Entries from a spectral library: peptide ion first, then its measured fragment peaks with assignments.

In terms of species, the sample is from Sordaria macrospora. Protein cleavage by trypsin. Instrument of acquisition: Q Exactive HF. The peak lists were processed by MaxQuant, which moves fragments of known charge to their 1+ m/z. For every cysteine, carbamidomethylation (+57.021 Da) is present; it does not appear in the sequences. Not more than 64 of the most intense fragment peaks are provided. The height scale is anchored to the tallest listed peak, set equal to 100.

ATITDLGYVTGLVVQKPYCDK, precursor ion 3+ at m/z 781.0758
173.092: 38 b2
187.144: 49 internal-TI-CO
189.089: 4 internal-TD-CO
193.097: 19 internal-GY-CO
197.130: 14 internal-TI-H2O
199.181: 52
201.124: 35 internal-VT
213.161: 7 internal-LV
215.140: 34 internal-TI
217.083: 14 internal-TD
218.152: 4
221.093: 18 internal-GY
227.176: 40
228.135: 9 internal-VQ
229.119: 8 internal-DL
231.098: 9
232.140: 9
235.145: 4
239.152: 4
240.135: 18
268.166: 79 b3-H2O
272.162: 8 internal-TGL
286.140: 19 internal-DLG
286.174: 5 b3
304.166: 6
312.156: 18 internal-ITD-H2O
320.162: 8 internal-GYV
330.167: 25 internal-ITD
334.178: 8 internal-LGY
343.236: 6
356.231: 4 internal-VQK
369.215: 7 b4-H2O
371.229: 8 internal-VTGL
387.185: 7 internal-TDLG
421.152: 5 internal-PYC
421.211: 13 internal-GYVT
422.170: 7 y3
444.223: 8
448.216: 5
449.208: 7
470.302: 6
484.241: 22 b5-H2O
502.250: 7 b5
522.259: 4
523.262: 5
572.199: 4
582.986: 4
591.312: 4
649.325: 4
664.285: 5 y5-H2O
682.288: 100 y5
690.389: 6
696.351: 5
810.385: 30 y6
904.477: 4
921.422: 12 y7-NH3
938.441: 7 y7
1037.505: 51 y8
1084.515: 8
1136.571: 26 y9
1306.673: 29 y11
1407.724: 29 y12
1506.818: 5 y13
1542.664: 4
ID confidence: 0.99